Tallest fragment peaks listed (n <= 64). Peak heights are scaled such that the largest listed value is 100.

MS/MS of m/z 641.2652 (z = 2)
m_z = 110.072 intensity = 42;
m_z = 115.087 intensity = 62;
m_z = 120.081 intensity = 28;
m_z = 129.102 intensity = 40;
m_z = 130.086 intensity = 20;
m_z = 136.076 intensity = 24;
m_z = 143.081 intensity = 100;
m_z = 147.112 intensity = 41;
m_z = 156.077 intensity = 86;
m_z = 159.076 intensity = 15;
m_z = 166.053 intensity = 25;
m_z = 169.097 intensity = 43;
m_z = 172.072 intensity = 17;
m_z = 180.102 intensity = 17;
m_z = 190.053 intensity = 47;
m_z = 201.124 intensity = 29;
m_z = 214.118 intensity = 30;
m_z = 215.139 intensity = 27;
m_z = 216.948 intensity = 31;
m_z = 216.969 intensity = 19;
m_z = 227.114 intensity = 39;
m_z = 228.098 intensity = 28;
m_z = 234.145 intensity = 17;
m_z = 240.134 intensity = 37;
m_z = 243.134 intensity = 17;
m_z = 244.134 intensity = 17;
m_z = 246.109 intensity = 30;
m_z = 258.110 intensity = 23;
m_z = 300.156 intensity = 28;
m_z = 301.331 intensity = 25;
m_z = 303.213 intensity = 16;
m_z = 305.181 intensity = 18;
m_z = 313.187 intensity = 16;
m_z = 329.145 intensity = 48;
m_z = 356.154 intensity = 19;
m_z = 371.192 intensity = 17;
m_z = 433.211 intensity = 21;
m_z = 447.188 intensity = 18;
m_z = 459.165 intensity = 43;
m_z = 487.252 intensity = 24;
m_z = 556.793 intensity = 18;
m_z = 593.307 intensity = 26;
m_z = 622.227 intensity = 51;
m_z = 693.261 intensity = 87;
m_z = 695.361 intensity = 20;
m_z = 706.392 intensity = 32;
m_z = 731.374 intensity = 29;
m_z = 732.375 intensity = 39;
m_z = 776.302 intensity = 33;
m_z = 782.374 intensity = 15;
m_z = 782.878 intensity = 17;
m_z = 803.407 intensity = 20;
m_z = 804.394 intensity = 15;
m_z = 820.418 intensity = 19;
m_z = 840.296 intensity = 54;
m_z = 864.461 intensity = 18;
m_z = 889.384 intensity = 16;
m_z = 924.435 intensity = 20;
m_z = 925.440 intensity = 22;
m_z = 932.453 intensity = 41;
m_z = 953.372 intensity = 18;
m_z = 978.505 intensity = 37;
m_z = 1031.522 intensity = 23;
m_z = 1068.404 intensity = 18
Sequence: AAADLM[+15.9949]AYCEAH
Confidence in the match: high, 99%
PTMs: oxidation on M6
Calculated monoisotopic mass: 1280.5166 Da
Explained intensity: 44%
Backbone bonds with an ion: 10 of 11
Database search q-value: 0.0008
Source protein: Guanine nucleotide-binding protein G(I)/G(S)/G(O) subunit gamma-2 (Gng2, P63213)
Position in protein: 33-44
Observed mass: 1280.516 Da
Peptide ends: one end was not made by the enzyme
Order taken from the database: none
Assigned peaks: imm. H = 110.072 | a2 = 115.087 | imm. Y = 136.076 | b2 = 143.081 | y1 = 156.077 | b3 = 214.118 | y2 = 227.114 | internal AAD = 258.110 | internal ADL = 300.156 | b4 = 329.145 | y3 = 356.154 | internal AADL = 371.192 | internal ADLM[+15.9949] = 447.188 | y4 = 459.165 | y5 = 622.227 | y6 = 693.261 | y7-CH4SO = 776.302 | y7 = 840.296 | y8-CH4SO = 889.384 | y8 = 953.372 | y9 = 1068.404

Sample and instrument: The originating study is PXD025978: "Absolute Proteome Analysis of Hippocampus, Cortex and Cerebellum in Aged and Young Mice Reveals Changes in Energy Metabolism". Derived from Mus musculus. Enzyme used for proteolysis: trypsin. Data were collected with HCD fragmentation on Q Exactive HF.